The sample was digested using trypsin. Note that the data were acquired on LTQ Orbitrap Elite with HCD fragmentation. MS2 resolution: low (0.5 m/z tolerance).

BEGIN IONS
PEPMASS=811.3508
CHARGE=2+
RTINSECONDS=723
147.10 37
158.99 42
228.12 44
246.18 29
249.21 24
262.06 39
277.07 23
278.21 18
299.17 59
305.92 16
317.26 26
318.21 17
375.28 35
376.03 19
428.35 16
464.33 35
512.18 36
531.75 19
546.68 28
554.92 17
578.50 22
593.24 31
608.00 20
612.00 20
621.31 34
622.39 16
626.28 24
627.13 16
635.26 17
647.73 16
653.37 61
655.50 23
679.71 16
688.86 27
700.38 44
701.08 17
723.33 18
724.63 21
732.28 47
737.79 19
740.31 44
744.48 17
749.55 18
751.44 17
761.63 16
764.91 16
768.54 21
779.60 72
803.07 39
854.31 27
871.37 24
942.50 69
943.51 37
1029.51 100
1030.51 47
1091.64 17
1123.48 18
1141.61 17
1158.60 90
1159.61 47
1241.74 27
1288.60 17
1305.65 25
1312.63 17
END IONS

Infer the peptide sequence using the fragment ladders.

Charge 2+ and m/z 811.3508 put the neutral mass of the precursor at 1620.687 Da.

y series, C-terminal end first, starting from the mass of water plus a proton (19.018):
y1 147.10: +128.08 = K/Q
y2 262.06: +114.96 = D
y3 375.28: +113.22 = L/I
y4 512.18: +136.90 = H
y5 626.28: +114.10 = N
y6 740.31: +114.03 = N
y7 871.37: +131.06 = M
y8 942.50: +71.13 = A
y9 1029.51: +87.01 = S
y10 1158.60: +129.09 = E
y11 1305.65: +147.05 = a mass that would fit F, or M(+15.99)
Difference between MH+ and the last y ion: 316.04 = an unassigned stretch

With a proton (1.007) as the starting point, the b ladder from the N-terminus reads:
b2 158.99: +157.98 = possibly A + S, or G + T
b3 246.18: +87.19 = S
b4 317.26: +71.08 = A
b5 464.33: +147.07 = a mass that would fit F, or M(+15.99)
b6 593.24: +128.91 = E
b8 751.44: +158.20 = possibly A + S, or G + T

Result: (157.98 Da)SA(147.07 Da)ESAMNNHLD(K/Q), incomplete where a mass is shown. Any L could be I.

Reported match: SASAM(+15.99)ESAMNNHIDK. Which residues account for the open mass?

SA weighs 158.069, for the gap of 157.98.
M(+15.99) weighs 147.035, for the gap of 147.07.
Calculated mass 1620.687 Da; observed 1620.687 Da.

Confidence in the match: 99%
Interpreted peaks: 1029.51 y9, 1158.60 y10, 942.50 y8, 653.37 y11++, 299.17 b4-H2O, 1030.51 y9 iso1, 1159.61 y10 iso1, 732.28 y13++, 740.31 y6, 228.12 b3-H2O, 158.99 b2, 262.06 y2, 943.51 y8 iso1, 147.10 y1, 512.18 y4, 464.33 b5, 375.28 y3, 593.24 b6, 246.18 b3, 688.86 y12++, 854.31 y7-NH3 or a9, 317.26 b4, 1305.65 y11, 871.37 y7, 626.28 y5, 751.44 b8, 1288.60 y11-NH3, 1141.61 y10-NH3